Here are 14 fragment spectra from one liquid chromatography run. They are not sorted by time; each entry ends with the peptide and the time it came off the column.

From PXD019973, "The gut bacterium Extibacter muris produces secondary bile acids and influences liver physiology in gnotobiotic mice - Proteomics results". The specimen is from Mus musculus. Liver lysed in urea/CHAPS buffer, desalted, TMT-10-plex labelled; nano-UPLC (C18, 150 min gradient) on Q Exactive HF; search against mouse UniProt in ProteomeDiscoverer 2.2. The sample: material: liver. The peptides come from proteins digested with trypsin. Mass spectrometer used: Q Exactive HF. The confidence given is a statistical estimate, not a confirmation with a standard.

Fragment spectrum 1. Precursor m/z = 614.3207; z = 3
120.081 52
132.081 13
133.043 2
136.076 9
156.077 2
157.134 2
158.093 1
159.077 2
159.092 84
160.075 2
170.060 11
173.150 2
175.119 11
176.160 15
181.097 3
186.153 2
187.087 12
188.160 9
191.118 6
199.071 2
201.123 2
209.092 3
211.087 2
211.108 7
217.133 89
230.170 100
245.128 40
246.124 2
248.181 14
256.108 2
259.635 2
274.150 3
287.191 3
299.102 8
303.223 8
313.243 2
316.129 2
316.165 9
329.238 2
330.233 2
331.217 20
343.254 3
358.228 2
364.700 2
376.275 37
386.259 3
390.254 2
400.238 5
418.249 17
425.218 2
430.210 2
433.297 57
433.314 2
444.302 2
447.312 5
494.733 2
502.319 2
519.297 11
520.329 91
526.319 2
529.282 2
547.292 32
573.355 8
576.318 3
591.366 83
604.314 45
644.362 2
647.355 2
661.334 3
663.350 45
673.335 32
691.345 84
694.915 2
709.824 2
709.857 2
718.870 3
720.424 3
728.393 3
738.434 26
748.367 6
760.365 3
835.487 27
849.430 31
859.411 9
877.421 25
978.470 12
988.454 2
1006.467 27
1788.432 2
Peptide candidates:
- [TMT6plex]-TSEGSWEPFASGK[TMT6plex] (99%)
Fragment ions:
- imm(F), 120.08
- int(AS), 159.08
- imm(W), 159.09
- int(PF-CO), 217.13
- intact tag, 230.17
- int(PF), 245.13
- a1+, 303.22
- int(WE), 316.13
- int(PFA), 316.17
- b1+, 331.22
- y1+, 376.28
- a2+, 390.25
- b2-H2O+, 400.24
- b2+, 418.25
- y2+, 433.30
- y3-H2O+, 502.32
- a3+, 519.30
- y3+, 520.33
- b3-H2O+, 529.28
- b3+, 547.29
- y4-H2O+, 573.36
- a4+, 576.32
- y4+, 591.37
- b4+, 604.31
- a5+, 663.35
- b5-H2O+, 673.34
- b5+, 691.35
- y5-H2O+, 720.42
- y5+, 738.43
- y6+, 835.49
- a6+, 849.43
- b6-H2O+, 859.41
- b6+, 877.42
- a7+, 978.47
- b7-H2O+, 988.45
- b7+, 1006.47
RT: 72.5 min

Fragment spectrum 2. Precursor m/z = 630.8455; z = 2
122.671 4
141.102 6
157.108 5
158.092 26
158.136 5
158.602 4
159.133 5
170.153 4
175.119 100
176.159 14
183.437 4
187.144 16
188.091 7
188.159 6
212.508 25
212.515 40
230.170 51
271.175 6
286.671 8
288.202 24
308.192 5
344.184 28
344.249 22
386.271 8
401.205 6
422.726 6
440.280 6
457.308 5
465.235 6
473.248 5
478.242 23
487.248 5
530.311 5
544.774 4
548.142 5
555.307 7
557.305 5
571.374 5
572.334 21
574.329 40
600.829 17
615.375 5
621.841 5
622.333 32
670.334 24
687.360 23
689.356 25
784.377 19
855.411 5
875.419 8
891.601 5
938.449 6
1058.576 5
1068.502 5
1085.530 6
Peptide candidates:
- [TMT6plex]-RADDNATIR (99%)
Fragment ions:
- y1-H2O+, 157.11
- y1-NH3+, 158.09
- y1+, 175.12
- intact tag, 230.17
- y2-NH3+, 271.18
- y2+, 288.20
- b4++, 344.18
- b1+, 386.27
- b5++, 401.21
- b2-NH3+, 440.28
- b2+, 457.31
- b7-H2O++, 478.24
- b7++, 487.25
- b3-NH3+, 555.31
- y5-NH3+, 557.31
- b3+, 572.33
- y5+, 574.33
- parent-H2O++, 621.84
- parent-NH3++, 622.33
- b4-NH3+, 670.33
- b4+, 687.36
- y6+, 689.36
- b5-NH3+, 784.38
- b6-NH3+, 855.41
- y8+, 875.42
RT: 20.4 min

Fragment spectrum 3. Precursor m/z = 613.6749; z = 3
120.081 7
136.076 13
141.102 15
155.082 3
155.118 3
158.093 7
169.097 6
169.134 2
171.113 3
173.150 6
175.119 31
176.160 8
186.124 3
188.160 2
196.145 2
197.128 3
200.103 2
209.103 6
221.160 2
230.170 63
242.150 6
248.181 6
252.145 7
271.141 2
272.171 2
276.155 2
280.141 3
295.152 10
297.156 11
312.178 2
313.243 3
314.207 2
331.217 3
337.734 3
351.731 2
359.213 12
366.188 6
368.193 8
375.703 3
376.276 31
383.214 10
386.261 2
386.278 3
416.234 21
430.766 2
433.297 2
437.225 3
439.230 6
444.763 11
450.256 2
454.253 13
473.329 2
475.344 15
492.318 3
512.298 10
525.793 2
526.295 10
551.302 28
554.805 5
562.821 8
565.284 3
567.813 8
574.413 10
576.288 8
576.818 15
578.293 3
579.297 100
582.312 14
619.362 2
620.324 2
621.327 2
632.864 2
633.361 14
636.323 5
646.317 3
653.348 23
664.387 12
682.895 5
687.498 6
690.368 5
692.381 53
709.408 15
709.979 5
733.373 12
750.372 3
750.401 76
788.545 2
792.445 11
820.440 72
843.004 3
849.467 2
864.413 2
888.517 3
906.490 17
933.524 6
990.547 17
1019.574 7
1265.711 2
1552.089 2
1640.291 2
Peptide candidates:
- [TMT6plex]-EGYLQIGVPAQAAHR (99%)
Fragment ions:
- imm(Y), 136.08
- int(PA-CO), 141.10
- y1-NH3+, 158.09
- int(PA), 169.10
- int(VP-CO), 169.13
- int(IG), 171.11
- y1+, 175.12
- int(VP), 197.13
- int(AQ), 200.10
- int(AH), 209.10
- intact tag, 230.17
- int(LQ), 242.15
- int(AQA), 271.14
- int(AAH), 280.14
- y2-NH3+, 295.15
- int(PAQ), 297.16
- y2+, 312.18
- a1+, 331.22
- b1+, 359.21
- y3-NH3+, 366.19
- int(PAQA), 368.19
- y7++, 375.70
- y3+, 383.21
- b2+, 416.23
- y4-NH3+, 437.23
- int(PAQAA), 439.23
- y4+, 454.25
- a3+, 551.30
- y5-NH3+, 565.28
- int(PAQAAH), 576.29
- b3+, 579.30
- y5+, 582.31
- y6-NH3+, 636.32
- y6+, 653.35
- a4+, 664.39
- b4+, 692.38
- y7-NH3+, 733.37
- y7+, 750.40
- a5+, 792.45
- b5+, 820.44
- y8+, 849.47
- y9+, 906.49
- b6+, 933.52
- b7+, 990.55
- y10+, 1019.57
RT: 61.4 min

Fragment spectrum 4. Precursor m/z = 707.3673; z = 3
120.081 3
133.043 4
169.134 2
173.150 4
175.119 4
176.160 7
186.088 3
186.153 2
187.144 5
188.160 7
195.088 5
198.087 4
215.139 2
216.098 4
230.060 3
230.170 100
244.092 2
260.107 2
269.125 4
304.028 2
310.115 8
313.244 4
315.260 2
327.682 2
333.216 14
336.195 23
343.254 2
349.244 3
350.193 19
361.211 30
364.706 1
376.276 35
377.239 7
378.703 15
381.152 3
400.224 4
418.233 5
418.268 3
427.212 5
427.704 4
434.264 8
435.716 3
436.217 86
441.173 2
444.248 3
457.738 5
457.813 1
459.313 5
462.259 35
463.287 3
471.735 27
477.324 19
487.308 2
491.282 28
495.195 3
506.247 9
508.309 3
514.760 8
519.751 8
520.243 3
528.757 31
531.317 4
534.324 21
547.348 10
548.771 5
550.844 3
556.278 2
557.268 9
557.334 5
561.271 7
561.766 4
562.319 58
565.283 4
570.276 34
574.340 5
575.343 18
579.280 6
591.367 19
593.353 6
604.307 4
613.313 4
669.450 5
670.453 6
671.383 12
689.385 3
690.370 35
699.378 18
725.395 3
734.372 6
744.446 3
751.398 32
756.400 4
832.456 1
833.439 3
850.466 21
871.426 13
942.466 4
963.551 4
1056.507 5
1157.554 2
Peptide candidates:
- [TMT6plex]-FNAHGDANTIVC[Carbamidomethyl]NTK[TMT6plex] (99%)
Fragment ions:
- imm(F), 120.08
- imm(C(cam)), 133.04
- int(NA), 186.09
- int(TI-CO), 187.14
- int(HG), 195.09
- int(NT-H2O), 198.09
- int(TI), 215.14
- int(NT), 216.10
- intact tag, 230.17
- int(GDA), 244.09
- int(VC[Carbamidomethyl]), 260.11
- int(HGD), 310.12
- a1+, 349.24
- b4++, 350.19
- y1+, 376.28
- b1+, 377.24
- b5++, 378.70
- int(AHGD), 381.15
- b6-H2O++, 427.21
- b6-NH3++, 427.70
- b6++, 436.22
- y2-H2O+, 459.31
- a2+, 463.29
- b7++, 471.74
- y2+, 477.32
- b2+, 491.28
- b8-H2O++, 519.75
- b8-NH3++, 520.24
- b8++, 528.76
- a3+, 534.32
- b3+, 562.32
- b9-H2O++, 570.28
- y3-NH3+, 574.34
- b9++, 579.28
- y3+, 591.37
- a4+, 671.38
- b4+, 699.38
- y4-NH3+, 734.37
- y4+, 751.40
- b5+, 756.40
- y5-H2O+, 832.46
- y5-NH3+, 833.44
- y5+, 850.47
- b6+, 871.43
- b7+, 942.47
- y6+, 963.55
- b8+, 1056.51
- b9+, 1157.55
RT: 53.3 min

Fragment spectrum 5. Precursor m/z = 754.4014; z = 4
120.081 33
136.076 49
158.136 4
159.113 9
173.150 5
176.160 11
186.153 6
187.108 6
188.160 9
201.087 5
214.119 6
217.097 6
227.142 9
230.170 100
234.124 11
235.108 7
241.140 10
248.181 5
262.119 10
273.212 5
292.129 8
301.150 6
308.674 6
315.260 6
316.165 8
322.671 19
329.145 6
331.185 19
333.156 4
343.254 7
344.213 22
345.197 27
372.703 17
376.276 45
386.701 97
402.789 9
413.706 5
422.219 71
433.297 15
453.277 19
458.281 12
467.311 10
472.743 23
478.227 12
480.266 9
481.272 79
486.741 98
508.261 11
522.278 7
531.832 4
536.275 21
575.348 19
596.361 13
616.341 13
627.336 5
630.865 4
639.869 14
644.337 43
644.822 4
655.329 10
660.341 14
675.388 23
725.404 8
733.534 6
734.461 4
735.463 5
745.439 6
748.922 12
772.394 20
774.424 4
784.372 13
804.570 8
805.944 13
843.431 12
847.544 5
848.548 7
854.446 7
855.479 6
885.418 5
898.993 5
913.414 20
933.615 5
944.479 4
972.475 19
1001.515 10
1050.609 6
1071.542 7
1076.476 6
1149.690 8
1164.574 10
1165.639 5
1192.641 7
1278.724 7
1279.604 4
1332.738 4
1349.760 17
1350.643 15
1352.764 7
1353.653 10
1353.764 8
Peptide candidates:
- [TMT6plex]-NHYQAEVFSVNFAESEEAK[TMT6plex]K[TMT6plex] (99%)
Fragment ions:
- imm(F), 120.08
- imm(Y), 136.08
- int(SV-CO), 159.11
- int(SV), 187.11
- int(AE), 201.09
- int(VN), 214.12
- int(FS-H2O), 217.10
- intact tag, 230.17
- int(NF-CO), 234.12
- int(FS), 235.11
- b2++, 241.14
- int(NF), 262.12
- int(YQ), 292.13
- int(SVN), 301.15
- b3++, 322.67
- int(QAE), 329.15
- int(NFA), 333.16
- b1+, 344.21
- y1+, 376.28
- b4++, 386.70
- y3++, 402.79
- b5-NH3++, 413.71
- b5++, 422.22
- a2+, 453.28
- y4++, 467.31
- b6-NH3++, 478.23
- b2+, 481.27
- b6++, 486.74
- y5++, 531.83
- b7++, 536.28
- y6++, 575.35
- a3+, 616.34
- y7-H2O++, 630.87
- y7++, 639.87
- b3+, 644.34
- y8++, 675.39
- y2+, 733.53
- y9++, 748.92
- b4+, 772.39
- y3+, 804.57
- y10++, 805.94
- b5+, 843.43
- y11++, 855.48
- y12++, 898.99
- y4+, 933.62
- a6+, 944.48
- b6+, 972.48
- b7+, 1071.54
- y6+, 1149.69
- y7+, 1278.72
- y8-NH3+, 1332.74
- y8+, 1349.76
RT: 69.4 min

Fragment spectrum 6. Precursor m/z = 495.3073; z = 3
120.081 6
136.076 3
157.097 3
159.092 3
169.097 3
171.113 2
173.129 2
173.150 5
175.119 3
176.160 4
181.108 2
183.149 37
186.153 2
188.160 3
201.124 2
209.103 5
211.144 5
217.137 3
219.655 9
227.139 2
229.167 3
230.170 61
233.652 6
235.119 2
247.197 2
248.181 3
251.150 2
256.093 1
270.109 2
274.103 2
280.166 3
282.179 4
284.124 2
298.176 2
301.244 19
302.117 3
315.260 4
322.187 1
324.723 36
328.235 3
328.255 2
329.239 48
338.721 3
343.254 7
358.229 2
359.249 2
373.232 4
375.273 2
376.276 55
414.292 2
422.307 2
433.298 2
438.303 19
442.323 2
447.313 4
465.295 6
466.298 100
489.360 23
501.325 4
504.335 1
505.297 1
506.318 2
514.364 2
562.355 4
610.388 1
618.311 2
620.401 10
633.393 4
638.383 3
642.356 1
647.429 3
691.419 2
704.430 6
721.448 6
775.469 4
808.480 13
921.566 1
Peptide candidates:
- [TMT6plex]-VHPISTMIK[TMT6plex] (99%)
Fragment ions:
- int(IS-CO), 173.13
- int(PI-CO), 183.15
- int(IS), 201.12
- int(PI), 211.14
- intact tag, 230.17
- b2++, 233.65
- int(HP), 235.12
- int(PIS-H2O), 280.17
- b3++, 282.18
- int(PIS), 298.18
- a1+, 301.24
- b1+, 329.24
- b4++, 338.72
- y1-NH3+, 359.25
- b5-H2O++, 373.23
- y1+, 376.28
- a2+, 438.30
- b2+, 466.30
- y2+, 489.36
- y3+, 620.40
- y4+, 721.45
- y5+, 808.48
- y6+, 921.57
RT: 55.6 min

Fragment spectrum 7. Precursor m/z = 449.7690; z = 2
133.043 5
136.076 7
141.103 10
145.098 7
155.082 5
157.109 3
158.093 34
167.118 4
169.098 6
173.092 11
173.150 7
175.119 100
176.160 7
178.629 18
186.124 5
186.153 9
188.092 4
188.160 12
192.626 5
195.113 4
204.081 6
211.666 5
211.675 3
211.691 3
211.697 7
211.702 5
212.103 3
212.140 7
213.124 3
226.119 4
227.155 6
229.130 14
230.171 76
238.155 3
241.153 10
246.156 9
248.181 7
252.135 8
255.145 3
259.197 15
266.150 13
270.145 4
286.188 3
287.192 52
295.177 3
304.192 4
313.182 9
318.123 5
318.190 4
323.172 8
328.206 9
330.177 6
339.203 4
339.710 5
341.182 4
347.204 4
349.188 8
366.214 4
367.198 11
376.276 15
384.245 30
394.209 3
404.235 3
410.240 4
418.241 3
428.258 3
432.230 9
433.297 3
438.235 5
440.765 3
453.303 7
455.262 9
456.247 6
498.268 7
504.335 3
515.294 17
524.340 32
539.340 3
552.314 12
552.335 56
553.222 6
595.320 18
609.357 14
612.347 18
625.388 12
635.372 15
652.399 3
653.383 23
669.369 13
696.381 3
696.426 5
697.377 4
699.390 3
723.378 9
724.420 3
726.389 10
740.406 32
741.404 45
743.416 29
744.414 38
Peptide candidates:
- [TMT6plex]-GPPATAR (99%)
Fragment ions:
- y1-H2O+, 157.11
- y1-NH3+, 158.09
- y1+, 175.12
- y2-NH3+, 229.13
- intact tag, 230.17
- y2+, 246.16
- int(PAT-H2O), 252.14
- a1+, 259.20
- int(PPA), 266.15
- int(PAT), 270.15
- b1+, 287.19
- y3-NH3+, 330.18
- int(PATA), 341.18
- y3+, 347.20
- int(PPAT), 367.20
- b2+, 384.25
- y4+, 418.24
- int(PPATA), 438.24
- parent-H2O++, 440.77
- a3+, 453.30
- y5-NH3+, 498.27
- y5+, 515.29
- a4+, 524.34
- b4+, 552.34
- y6-NH3+, 595.32
- y6+, 612.35
- a5+, 625.39
- b5-H2O+, 635.37
- b5+, 653.38
- a6+, 696.43
- b6+, 724.42
RT: 20.6 min

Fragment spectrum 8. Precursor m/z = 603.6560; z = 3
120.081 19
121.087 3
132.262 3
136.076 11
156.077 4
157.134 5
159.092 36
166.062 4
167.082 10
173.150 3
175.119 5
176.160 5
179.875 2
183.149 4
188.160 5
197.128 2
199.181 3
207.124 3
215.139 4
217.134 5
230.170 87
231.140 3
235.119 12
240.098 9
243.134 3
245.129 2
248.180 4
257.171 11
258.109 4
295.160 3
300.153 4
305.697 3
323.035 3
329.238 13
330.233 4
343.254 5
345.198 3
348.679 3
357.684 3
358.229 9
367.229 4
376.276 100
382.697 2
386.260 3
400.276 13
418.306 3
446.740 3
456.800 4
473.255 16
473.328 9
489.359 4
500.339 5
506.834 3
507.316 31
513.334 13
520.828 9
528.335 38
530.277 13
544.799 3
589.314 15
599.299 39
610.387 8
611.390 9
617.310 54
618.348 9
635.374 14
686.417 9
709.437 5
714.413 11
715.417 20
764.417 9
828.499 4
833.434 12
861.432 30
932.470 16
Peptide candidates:
- [TMT6plex]-QDGSPFAIEQMK[TMT6plex] (99%)
Fragment ions:
- imm(F), 120.08
- int(IE-CO), 215.14
- int(PF-CO), 217.13
- intact tag, 230.17
- int(EQ-H2O), 240.10
- int(IE), 243.13
- int(PF), 245.13
- int(EQ), 258.11
- a1+, 330.23
- b1+, 358.23
- y1+, 376.28
- b2+, 473.26
- y2+, 507.32
- b3+, 530.28
- a4+, 589.31
- b4-H2O+, 599.30
- b4+, 617.31
- y3-NH3+, 618.35
- y3+, 635.37
- y4+, 764.42
- a6+, 833.43
- b6+, 861.43
- b7+, 932.47
RT: 74.9 min

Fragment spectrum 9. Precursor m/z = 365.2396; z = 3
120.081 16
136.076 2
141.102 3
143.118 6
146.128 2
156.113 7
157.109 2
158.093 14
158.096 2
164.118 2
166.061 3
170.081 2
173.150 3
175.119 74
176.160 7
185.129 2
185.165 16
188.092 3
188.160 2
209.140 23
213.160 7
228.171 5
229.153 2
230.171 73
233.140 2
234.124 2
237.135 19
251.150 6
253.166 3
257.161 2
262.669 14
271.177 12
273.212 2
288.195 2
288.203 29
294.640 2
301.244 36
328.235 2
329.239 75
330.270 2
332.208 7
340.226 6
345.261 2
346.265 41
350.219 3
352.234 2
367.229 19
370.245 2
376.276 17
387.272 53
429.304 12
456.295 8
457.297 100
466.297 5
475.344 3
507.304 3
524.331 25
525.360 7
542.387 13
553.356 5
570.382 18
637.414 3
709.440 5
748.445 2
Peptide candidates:
- [TMT6plex]-VQLHVLR (99%)
Fragment ions:
- y1-H2O+, 157.11
- y1-NH3+, 158.09
- y1+, 175.12
- int(VL-CO), 185.17
- int(HV-CO), 209.14
- int(VL), 213.16
- intact tag, 230.17
- int(HV), 237.14
- int(LH), 251.15
- y4++, 262.67
- y2-NH3+, 271.18
- y2+, 288.20
- a1+, 301.24
- b1+, 329.24
- int(LHV), 350.22
- y3-NH3+, 370.25
- y3+, 387.27
- a2+, 429.30
- b2+, 457.30
- y4-NH3+, 507.30
- y4+, 524.33
- a3+, 542.39
- b3-NH3+, 553.36
- b3+, 570.38
- y5+, 637.41
- y6-NH3+, 748.45
RT: 48.0 min

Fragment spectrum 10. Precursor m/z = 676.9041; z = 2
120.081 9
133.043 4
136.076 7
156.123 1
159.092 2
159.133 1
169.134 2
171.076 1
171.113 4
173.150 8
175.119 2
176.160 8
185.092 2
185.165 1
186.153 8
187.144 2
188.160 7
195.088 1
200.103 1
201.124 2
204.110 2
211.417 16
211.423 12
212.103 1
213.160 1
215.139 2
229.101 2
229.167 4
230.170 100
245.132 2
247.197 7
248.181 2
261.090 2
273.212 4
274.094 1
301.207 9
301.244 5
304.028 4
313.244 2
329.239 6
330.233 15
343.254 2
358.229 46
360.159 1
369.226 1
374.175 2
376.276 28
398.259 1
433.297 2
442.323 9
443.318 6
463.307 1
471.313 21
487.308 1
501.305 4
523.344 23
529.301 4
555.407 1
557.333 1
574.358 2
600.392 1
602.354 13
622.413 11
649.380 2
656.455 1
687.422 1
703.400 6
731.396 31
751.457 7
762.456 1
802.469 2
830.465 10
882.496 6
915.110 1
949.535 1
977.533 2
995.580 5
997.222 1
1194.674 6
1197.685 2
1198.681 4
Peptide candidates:
- [TMT6plex]-QLMEVFK[TMT6plex] (99%)
Fragment ions:
- imm(F), 120.08
- intact tag, 230.17
- int(LM), 245.13
- int(ME), 261.09
- a1+, 330.23
- b1+, 358.23
- int(MEV), 360.16
- int(LME), 374.18
- y1+, 376.28
- a2+, 443.32
- b2+, 471.31
- y2+, 523.34
- a3+, 574.36
- b3+, 602.35
- y3+, 622.41
- a4+, 703.40
- b4+, 731.40
- y4+, 751.46
- a5+, 802.47
- b5+, 830.47
- y5+, 882.50
- a6+, 949.54
- b6+, 977.53
- y6+, 995.58
RT: 79.8 min

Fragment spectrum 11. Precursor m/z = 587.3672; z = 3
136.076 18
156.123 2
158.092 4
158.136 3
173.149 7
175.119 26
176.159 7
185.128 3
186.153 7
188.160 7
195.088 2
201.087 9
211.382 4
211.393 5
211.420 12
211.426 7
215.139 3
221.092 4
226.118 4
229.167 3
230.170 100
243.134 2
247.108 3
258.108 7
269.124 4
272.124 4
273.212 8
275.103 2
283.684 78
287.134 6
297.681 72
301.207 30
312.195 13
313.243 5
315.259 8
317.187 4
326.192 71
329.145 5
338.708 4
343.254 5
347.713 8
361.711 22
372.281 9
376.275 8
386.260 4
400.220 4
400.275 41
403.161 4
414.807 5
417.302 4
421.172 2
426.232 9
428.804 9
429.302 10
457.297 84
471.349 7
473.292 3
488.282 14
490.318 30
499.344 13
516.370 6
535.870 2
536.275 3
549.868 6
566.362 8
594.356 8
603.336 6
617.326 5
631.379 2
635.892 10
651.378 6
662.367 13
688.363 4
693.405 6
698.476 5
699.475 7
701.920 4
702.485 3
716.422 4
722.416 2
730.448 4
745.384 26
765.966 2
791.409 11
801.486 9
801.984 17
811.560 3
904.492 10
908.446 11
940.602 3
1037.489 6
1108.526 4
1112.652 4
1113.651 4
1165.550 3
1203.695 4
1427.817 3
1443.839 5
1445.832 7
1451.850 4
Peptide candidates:
- [TMT6plex]-AVVK[TMT6plex]LEGDNK[TMT6plex] (99%)
Fragment ions:
- intact tag, 230.17
- a1+, 273.21
- b1+, 301.21
- a2+, 372.28
- y1+, 376.28
- b2+, 400.28
- b4++, 428.80
- b4++ isotope, 429.30
- a3+, 471.35
- y2-NH3+, 473.29
- y2+, 490.32
- b3+, 499.34
- b6++, 549.87
- y7++, 631.38
- b8++, 635.89
- y4+, 662.37
- y9++, 730.45
- y5+, 791.41
- y6+, 904.49
Probably mixed in: [TMT6plex]-IGGHGAEYGAEALER, 3+, precursor 586.97. Ions: y1+ 175.12, b3+ 457.30, y4+ 488.28, b4+ 594.36, y5+ 617.33, b5+ 651.38, y6+ 688.36, b6+ 722.42, y7+ 745.38, y8+ 908.45, y9+ 1037.49, y10+ 1108.53, y11+ 1165.55
RT: 51.1 min

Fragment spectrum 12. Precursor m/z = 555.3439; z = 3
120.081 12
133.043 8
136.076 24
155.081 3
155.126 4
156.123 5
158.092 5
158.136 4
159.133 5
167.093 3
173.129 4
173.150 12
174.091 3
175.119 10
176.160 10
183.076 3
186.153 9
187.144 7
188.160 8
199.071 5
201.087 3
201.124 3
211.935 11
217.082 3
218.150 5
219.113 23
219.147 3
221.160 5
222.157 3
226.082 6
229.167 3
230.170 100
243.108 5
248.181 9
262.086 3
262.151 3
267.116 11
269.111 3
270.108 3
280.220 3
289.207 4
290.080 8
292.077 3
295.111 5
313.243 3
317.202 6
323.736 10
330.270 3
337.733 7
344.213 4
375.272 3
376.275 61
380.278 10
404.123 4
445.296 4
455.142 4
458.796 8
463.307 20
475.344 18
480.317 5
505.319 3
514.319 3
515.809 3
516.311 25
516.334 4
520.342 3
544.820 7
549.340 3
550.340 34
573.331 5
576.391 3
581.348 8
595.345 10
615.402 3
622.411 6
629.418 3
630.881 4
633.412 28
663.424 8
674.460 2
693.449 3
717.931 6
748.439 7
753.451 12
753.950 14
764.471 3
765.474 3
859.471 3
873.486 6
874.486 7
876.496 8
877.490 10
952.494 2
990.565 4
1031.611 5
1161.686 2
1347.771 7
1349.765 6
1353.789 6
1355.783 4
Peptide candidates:
- [TMT6plex]-SK[TMT6plex]IEDGTVK[TMT6plex] (99%)
Fragment ions:
- intact tag, 230.17
- a1+, 289.21
- b1+, 317.20
- b2++, 337.73
- y1+, 376.28
- b4++, 458.80
- y2+, 475.34
- b5++, 516.31
- b6++, 544.82
- parent-H2O+++, 549.34
- y3+, 576.39
- b7++, 595.35
- y4-H2O+, 615.40
- y4+, 633.41
- b2+, 674.46
- y5+, 748.44
- y6-H2O+, 859.47
- y6+, 877.49
- y7+, 990.57
- b5+, 1031.61
RT: 43.4 min

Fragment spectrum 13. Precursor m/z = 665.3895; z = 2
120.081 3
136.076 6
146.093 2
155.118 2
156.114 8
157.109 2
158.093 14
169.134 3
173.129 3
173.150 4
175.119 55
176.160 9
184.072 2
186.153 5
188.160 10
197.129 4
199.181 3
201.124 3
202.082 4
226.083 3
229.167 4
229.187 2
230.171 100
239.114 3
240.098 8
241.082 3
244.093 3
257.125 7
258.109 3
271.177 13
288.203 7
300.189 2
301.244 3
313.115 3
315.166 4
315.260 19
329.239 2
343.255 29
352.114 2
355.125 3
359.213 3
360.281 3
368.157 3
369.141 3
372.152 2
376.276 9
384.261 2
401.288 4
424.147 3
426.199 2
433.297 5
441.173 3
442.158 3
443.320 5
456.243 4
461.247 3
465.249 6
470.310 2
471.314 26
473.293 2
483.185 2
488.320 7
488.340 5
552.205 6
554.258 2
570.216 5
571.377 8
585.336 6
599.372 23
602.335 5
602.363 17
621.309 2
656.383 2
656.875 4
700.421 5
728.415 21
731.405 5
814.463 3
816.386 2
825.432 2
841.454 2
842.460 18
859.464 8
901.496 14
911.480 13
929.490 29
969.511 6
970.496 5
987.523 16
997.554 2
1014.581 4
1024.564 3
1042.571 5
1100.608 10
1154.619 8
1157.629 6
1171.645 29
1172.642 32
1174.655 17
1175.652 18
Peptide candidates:
- [TMT6plex]-LQQENSILR (99%)
Fragment ions:
- y1-H2O+, 157.11
- y1-NH3+, 158.09
- int(SI-CO), 173.13
- y1+, 175.12
- int(NS-H2O), 184.07
- int(SI), 201.12
- int(NS), 202.08
- int(EN-H2O), 226.08
- intact tag, 230.17
- int(QE-H2O), 240.10
- int(EN), 244.09
- int(QQ), 257.13
- int(QE), 258.11
- y2-NH3+, 271.18
- y2+, 288.20
- int(NSI), 315.17
- a1+, 315.26
- b1+, 343.26
- int(QEN), 372.15
- y3-NH3+, 384.26
- y3+, 401.29
- a2+, 443.32
- y4-H2O+, 470.31
- b2+, 471.31
- y4+, 488.32
- a3+, 571.38
- y5-NH3+, 585.34
- b3+, 599.37
- y5+, 602.36
- parent-H2O++, 656.38
- parent-NH3++, 656.88
- a4+, 700.42
- b4+, 728.42
- y6+, 731.41
- a5+, 814.46
- b5-NH3+, 825.43
- y7-H2O+, 841.45
- b5+, 842.46
- y7+, 859.46
- a6+, 901.50
- b6-H2O+, 911.48
- b6+, 929.49
- y8-H2O+, 969.51
- y8-NH3+, 970.50
- y8+, 987.52
- a7+, 1014.58
- b7-H2O+, 1024.56
- b7+, 1042.57
RT: 55.1 min

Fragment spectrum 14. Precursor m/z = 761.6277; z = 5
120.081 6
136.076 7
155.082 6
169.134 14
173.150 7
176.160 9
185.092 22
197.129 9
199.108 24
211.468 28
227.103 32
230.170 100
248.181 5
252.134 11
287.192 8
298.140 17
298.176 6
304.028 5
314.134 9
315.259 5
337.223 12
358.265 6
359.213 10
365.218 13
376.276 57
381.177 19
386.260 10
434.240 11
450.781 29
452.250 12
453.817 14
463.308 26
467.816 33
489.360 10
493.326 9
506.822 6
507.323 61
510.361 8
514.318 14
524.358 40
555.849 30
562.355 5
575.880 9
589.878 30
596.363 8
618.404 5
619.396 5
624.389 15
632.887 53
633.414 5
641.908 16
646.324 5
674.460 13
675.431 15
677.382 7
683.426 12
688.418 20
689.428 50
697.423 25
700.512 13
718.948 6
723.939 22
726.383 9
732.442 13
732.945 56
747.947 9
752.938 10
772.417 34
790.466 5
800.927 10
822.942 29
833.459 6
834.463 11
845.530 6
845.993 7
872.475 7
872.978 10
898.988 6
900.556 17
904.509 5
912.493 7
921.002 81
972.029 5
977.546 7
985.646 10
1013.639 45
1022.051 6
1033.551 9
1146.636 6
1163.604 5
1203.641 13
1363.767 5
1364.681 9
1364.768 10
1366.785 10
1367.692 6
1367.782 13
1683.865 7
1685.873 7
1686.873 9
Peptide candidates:
- [TMT6plex]-SK[TMT6plex]PELPPGLSPEATTPVTPSRPEGGETGLSK[TMT6plex] (99%)
Fragment ions:
- int(PG), 155.08
- int(PV-CO), 169.13
- int(SP), 185.09
- int(PV), 197.13
- int(TP), 199.11
- int(PE), 227.10
- intact tag, 230.17
- int(PPG), 252.13
- int(PEA), 298.14
- int(LSP), 298.18
- int(SPE), 314.13
- y1-H2O+, 358.27
- int(LPPG), 365.22
- y1+, 376.28
- b3++, 386.26
- b4++, 450.78
- y7-NH3++, 452.25
- y2+, 463.31
- b5++, 507.32
- b6++, 555.85
- b8++, 632.89
- y4+, 633.41
- b2+, 674.46
- b9++, 689.43
- b10-H2O++, 723.94
- b10++, 732.95
- y13++, 772.42
- y14++, 822.94
- b12++, 845.99
- y15++, 872.48
- y15++ isotope, 872.98
- b4+, 900.56
- y16-NH3++, 912.49
- y16++, 921.00
- y8+, 977.55
- a5+, 985.65
- b5+, 1013.64
- y18++, 1022.05
- y10+, 1203.64
RT: 69.9 min